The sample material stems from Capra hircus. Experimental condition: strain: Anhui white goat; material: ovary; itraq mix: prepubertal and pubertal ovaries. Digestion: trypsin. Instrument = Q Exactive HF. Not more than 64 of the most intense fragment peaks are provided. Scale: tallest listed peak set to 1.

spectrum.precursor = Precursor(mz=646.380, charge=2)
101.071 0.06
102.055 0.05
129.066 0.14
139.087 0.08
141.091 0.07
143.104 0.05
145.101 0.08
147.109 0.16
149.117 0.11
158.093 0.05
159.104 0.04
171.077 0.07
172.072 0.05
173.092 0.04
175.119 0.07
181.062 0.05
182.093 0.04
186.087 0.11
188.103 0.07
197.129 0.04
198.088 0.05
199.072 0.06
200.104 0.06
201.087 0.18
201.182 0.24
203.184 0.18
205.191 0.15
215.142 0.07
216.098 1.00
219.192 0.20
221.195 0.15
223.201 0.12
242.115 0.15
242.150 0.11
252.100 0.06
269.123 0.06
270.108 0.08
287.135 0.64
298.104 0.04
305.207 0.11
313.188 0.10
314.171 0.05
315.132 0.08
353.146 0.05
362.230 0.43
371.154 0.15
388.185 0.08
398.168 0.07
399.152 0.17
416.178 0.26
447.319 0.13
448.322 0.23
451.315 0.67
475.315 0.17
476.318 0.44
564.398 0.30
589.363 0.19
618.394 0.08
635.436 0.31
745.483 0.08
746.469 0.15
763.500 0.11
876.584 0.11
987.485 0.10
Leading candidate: TNAEIQAIK[iTRAQ8plex], probability 0.99
PTMs: an iTRAQ 8-plex tag on K9
Elemental formula: C49[13C]7H98N15[15N]O18
Calculated monoisotopic mass: 1290.7450 Da
Explained intensity: 54%
Precursor neutral mass: 1290.745 Da
Stretches of unproven order: T1-N2
Peak annotations:
101.071 0.06 (immonium Q)
102.055 0.05 (immonium E)
129.066 0.14 (unknown)
139.087 0.08 (unknown)
141.091 0.07 (unknown)
143.104 0.05 (unknown)
145.101 0.08 (unknown)
147.109 0.16 (unknown)
149.117 0.11 (unknown)
158.093 0.05 (internal NA-CO)
159.104 0.04 (unknown)
171.077 0.07 (unknown)
172.072 0.05 (unknown)
173.092 0.04 (internal AE-CO)
175.119 0.07 (unknown)
181.062 0.05 (unknown)
182.093 0.04 (unknown)
186.087 0.11 (internal NA)
188.103 0.07 (a2+)
197.129 0.04 (unknown)
198.088 0.05 (b2-H2O+)
199.072 0.06 (b2-NH3+)
200.104 0.06 (internal QA)
201.087 0.18 (internal AE)
201.182 0.24 (unknown)
203.184 0.18 (unknown)
205.191 0.15 (unknown)
215.142 0.07 (unknown)
216.098 1.00 (b2+)
219.192 0.20 (unknown)
221.195 0.15 (unknown)
223.201 0.12 (unknown)
242.115 0.15 (unknown)
242.150 0.11 (internal IQ)
252.100 0.06 (unknown)
269.123 0.06 (b3-H2O+)
270.108 0.08 (b3-NH3+)
287.135 0.64 (b3+)
298.104 0.04 (unknown)
305.207 0.11 (unknown)
313.188 0.10 (internal IQA)
314.171 0.05 (internal AEI)
315.132 0.08 (internal NAE)
353.146 0.05 (unknown)
362.230 0.43 (unknown)
371.154 0.15 (unknown)
388.185 0.08 (a4+)
398.168 0.07 (b4-H2O+)
399.152 0.17 (b4-NH3+)
416.178 0.26 (b4+)
447.319 0.13 (unknown)
448.322 0.23 (unknown)
451.315 0.67 (y1+)
475.315 0.17 (unknown)
476.318 0.44 (unknown)
564.398 0.30 (y2+)
589.363 0.19 (unknown)
618.394 0.08 (unknown)
635.436 0.31 (y3+)
745.483 0.08 (y4-H2O+)
746.469 0.15 (y4-NH3+)
763.500 0.11 (y4+)
876.584 0.11 (y5+)
987.485 0.10 (unknown)